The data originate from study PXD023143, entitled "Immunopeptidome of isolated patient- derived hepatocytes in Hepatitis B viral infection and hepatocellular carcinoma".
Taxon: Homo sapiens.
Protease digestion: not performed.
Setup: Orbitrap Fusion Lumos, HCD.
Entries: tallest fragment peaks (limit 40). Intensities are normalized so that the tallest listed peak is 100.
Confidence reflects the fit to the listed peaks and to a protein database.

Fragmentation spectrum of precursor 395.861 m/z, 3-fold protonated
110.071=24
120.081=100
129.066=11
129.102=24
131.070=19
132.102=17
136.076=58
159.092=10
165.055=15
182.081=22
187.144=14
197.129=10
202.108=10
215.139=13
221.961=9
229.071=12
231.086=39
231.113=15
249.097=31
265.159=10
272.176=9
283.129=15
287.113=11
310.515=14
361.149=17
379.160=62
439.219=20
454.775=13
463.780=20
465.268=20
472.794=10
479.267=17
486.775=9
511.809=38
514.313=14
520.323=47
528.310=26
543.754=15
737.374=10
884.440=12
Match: VSDFVRYHY, probability 0.99
Elemental formula: C56H76N14O15; Monoisotopic mass: 1184.5615 Da; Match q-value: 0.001; Source protein: Peptidyl-prolyl cis-trans isomerase FKBP9 (FKBP9, O95302); Location: 165-173; Protein's organism: Homo sapiens; Observed mass: 1184.561 Da
Labelled peaks: 120.081: Imm-F | 136.076: Imm-Y | 110.071: Imm-H | 182.081: y1 | 543.754: y8^2 | 884.440: y6 | 737.374: y5